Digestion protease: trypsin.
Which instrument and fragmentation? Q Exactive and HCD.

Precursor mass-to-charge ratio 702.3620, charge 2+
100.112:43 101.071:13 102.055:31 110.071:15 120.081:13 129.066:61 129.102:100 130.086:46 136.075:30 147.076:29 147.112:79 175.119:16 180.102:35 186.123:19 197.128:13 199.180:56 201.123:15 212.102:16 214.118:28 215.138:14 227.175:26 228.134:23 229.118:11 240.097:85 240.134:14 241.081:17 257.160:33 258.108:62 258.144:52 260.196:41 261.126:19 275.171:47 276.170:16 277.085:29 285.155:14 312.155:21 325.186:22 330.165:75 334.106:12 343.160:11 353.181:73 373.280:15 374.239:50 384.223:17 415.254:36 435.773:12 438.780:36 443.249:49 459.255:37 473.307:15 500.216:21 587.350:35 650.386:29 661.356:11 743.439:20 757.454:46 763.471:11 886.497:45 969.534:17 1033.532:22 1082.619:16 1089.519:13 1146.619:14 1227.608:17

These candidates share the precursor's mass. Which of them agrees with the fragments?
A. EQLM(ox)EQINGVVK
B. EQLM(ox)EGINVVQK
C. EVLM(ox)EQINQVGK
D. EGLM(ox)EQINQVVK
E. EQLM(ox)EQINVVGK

B
A count of matched b and y ions gives 6 for A, 10 for B, 2 for C, 3 for D and 6 for E.

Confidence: 99%
Peak annotations: Q immonium (101.071) | a1 (102.055) | y1-H2O (129.102) | y1-NH3 (130.086) | y1 (147.112) | b2-H2O (240.097) | b2-NH3 (241.081) | y2-H2O (257.160) | b2 (258.108) | y2-NH3 (258.144) | y2 (275.171) | GIN internal (285.155) | M(ox)EG internal (334.106) | b3-H2O (353.181) | y3 (374.239) | GINV internal (384.223) | y4 (473.307) | b4-H2O (500.216) | y5 (587.350) | y7 (757.454) | y8 (886.497) | y9-CH4SO (969.534) | y9 (1033.532) | y10-CH4SO (1082.619) | y10 (1146.619)